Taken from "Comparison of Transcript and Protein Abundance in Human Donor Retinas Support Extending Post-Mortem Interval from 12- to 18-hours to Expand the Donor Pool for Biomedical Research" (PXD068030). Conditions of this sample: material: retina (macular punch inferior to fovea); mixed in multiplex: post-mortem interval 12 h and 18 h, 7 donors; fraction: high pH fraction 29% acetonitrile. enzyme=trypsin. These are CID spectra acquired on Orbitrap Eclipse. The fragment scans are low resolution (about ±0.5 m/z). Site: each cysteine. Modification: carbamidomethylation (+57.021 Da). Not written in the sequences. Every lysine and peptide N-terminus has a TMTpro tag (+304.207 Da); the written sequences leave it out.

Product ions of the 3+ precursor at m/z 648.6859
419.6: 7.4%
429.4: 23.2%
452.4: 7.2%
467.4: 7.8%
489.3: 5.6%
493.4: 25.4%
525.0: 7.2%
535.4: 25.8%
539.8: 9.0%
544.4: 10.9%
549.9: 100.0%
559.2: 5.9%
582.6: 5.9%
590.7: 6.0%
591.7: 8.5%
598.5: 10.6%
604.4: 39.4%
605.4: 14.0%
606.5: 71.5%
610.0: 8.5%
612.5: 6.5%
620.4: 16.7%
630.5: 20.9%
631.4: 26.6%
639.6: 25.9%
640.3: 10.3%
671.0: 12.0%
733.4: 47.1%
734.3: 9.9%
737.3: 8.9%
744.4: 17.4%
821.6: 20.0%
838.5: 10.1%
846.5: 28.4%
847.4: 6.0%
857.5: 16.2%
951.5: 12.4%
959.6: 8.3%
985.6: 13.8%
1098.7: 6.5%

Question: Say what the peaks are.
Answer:
b6++ 549.9
b7++ 606.5
y6 733.4
y5 604.4
y7 846.5
b2 631.4
y9-H2O++ 535.4
b4++ 429.4
b11++ 821.6
b3 744.4
b4 857.5
y5 isotope 605.4
b5 985.6
b8++ 671.0
y9++ 544.4
y6 isotope 734.3
y8 959.6
b6 1098.7
y7 isotope 847.4
y4 489.3

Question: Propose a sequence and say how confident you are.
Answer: YYLIQLLEDDAQR
Assignment confidence: confident

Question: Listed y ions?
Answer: y4, y5, y6, y7, y8 and y9.

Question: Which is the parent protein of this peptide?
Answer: Poly [ADP-ribose] polymerase 2 (PARP2, Q9UGN5), residues 131 to 143.

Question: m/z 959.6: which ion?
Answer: The ion at m/z 959.6 is y8, corresponding to the last 8 residues (LLEDDAQR), charge 1+.

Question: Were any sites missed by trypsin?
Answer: No site was missed.